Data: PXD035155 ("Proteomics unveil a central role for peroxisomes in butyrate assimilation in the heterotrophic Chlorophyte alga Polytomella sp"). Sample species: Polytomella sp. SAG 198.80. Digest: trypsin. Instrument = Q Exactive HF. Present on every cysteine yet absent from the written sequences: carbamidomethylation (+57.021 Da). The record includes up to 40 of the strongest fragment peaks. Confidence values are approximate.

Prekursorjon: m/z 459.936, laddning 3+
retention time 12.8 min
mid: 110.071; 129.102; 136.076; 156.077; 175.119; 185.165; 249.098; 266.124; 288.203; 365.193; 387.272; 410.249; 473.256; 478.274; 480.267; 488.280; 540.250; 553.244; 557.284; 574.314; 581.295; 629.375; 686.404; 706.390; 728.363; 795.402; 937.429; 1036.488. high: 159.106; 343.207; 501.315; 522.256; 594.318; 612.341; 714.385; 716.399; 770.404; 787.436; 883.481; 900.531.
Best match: LVQHIASQNVIR
Estimated probability: 99%
Modifications: none
Intensity explained: 50%
Bonds covered: 8 of 11
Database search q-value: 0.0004
Neutral mass: 1376.786 Da
Fragment assignments: y1 at 175.119 | y2 at 288.203 | y3 at 387.272 | y4 at 501.315 | y5 at 629.375 | y6 at 716.399 | y7 at 787.436 | y8 at 900.531 | b4 at 478.274 | y5-17 at 612.341 | y7-17 at 770.404 | y10-18^2+ at 574.314 | a2 at 185.165 | QH internal at 266.124 | VQH internal at 365.193 | immonium H at 110.071